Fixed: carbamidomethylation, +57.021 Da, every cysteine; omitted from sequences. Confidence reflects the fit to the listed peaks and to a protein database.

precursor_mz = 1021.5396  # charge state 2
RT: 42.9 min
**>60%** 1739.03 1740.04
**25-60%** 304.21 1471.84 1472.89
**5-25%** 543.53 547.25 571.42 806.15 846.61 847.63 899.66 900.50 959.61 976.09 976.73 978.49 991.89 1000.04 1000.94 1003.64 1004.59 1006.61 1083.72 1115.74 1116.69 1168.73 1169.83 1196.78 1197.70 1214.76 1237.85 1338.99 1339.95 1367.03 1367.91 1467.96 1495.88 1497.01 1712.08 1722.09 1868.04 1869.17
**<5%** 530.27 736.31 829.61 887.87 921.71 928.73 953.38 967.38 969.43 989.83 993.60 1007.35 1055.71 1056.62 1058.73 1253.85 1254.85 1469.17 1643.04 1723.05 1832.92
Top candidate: SLLTRPCVGVLGIEQDER, high
Modifications: only the fixed ones
Chemical formula: C86H148N26O29S
Monoisotopic mass: 2041.0626 Da
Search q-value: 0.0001
Neutral mass: 2041.065 Da
Peak identities:
y2	304.21
y4	547.25
y7	846.61
y8	959.61
y9	1058.73
y10	1115.74
y11	1214.76
y13	1471.84
y16 2+	921.71
b5	571.42
b10	1083.72
b11	1196.78
b12	1253.85
b13	1367.03
b14	1495.88
b16	1739.03
b17	1868.04
y7-NH3	829.61
y15-NH3	1712.08
b16-NH3	1722.09
a5	543.53
a8	899.66
a10	1055.71
a11	1168.73
a13	1338.99
a14	1467.96
y7 13C	847.63
y10 13C	1116.69
b12 13C	1254.85
b13 13C	1367.91
y13 13C	1472.89
b14 13C	1497.01
b16-NH3 13C	1723.05
b16 13C	1740.04
b17 13C	1869.17

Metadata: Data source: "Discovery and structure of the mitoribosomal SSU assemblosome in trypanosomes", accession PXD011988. This sample is of Trypanosoma brucei brucei TREU927 origin. The sample: strain: TREU927; material: affinity-purified mitoribosomal small subunit assembly intermediate. Digestion was done with trypsin. The instrument in this experiment was LTQ Orbitrap Elite. The fragment scans are low resolution (about ±0.5 m/z).